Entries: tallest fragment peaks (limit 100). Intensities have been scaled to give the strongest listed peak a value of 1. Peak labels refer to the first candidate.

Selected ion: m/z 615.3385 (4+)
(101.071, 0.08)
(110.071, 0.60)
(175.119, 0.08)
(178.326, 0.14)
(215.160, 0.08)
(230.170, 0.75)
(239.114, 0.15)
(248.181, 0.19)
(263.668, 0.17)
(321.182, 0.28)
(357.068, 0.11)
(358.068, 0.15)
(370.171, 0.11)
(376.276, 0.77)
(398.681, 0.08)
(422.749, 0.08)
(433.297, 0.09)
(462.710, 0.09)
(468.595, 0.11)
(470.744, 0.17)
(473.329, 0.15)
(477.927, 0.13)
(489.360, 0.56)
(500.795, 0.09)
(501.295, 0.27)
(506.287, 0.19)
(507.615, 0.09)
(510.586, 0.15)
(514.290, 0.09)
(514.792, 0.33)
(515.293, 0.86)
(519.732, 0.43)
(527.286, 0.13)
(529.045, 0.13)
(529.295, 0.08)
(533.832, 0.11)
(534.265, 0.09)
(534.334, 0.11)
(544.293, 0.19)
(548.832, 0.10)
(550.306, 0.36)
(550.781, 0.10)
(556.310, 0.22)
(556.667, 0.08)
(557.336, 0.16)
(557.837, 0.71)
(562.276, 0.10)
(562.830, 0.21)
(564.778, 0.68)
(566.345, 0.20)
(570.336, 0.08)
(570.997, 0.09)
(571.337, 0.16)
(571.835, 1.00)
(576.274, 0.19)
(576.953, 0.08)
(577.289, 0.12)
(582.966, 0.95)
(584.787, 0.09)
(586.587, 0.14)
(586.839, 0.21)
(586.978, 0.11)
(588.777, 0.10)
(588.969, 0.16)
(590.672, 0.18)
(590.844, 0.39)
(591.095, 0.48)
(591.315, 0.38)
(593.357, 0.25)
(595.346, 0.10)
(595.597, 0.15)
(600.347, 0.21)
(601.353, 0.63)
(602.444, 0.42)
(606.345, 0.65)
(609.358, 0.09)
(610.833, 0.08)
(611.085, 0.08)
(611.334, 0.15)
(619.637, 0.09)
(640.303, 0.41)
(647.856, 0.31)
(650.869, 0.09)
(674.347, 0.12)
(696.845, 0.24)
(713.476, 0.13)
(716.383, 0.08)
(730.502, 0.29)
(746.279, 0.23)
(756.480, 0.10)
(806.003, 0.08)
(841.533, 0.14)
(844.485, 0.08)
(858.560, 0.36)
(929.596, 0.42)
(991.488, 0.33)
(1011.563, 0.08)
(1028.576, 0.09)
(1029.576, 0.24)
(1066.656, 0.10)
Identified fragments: 376.276: y1+ | 489.360: y2+ | 602.444: y3+ | 730.502: y4+ | 858.560: y5+ | 929.596: y6+ | 1066.656: y7+ | 533.832: y7++ | 370.171: b4++ | 398.681: b5++ | 462.710: b7++ | 519.732: b8++ | 576.274: b9++ | 640.303: b10++ | 696.845: b11++ | 510.586: b12+++ | 534.265: b13+++ | 576.953: b14+++ | 619.637: b15+++ | 713.476: y4-NH3+ | 841.533: y5-NH3+ | 263.668: b3-H3PO4++ | 321.182: b4-H3PO4++ | 470.744: b8-H3PO4++ | 527.286: b9-H3PO4++ | 591.315: b10-H3PO4++ | 647.856: b11-H3PO4++ | 716.383: b12-H3PO4++ | 590.844: prec-H3PO4++++ | 610.833: prec-H2O++++ | 611.085: prec-NH3++++ | 101.071: imm. Q | 110.071: imm. H | 230.170: tag ion | 534.334: y7++ isotope | 577.289: b14+++ isotope | 591.095: prec-H3PO4++++ isotope | 611.334: prec-NH3++++ isotope
Peptide: [+229.1629]-RAS[+79.9663]DGGANIQLHAQQLLK[+229.1629]
Reliability: confident
Modifications: a TMT 6/10/11-plex tag on the N-terminus, phosphorylation on S3 and a TMT 6/10/11-plex tag on K18
Precursor error: -0.4 ppm
Cleavages seen: 13 of 17
Protein: Serine/threonine-protein kinase SIK3 (Sik3, Q6P4S6)
Taxon: Mus musculus

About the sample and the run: This sample is of Mus musculus origin. Sample conditions: strain: C57BL/6J; material: quadriceps muscle; extract: TiO2 phosphopeptide enrichment (acetyl-lysine flow-through); sex: male; mixed groups: young, aged, aged + Corylin, pooled reference. The proteins underwent trypsin digestion. The mass spectrometer used for acquisition was Orbitrap Fusion Lumos.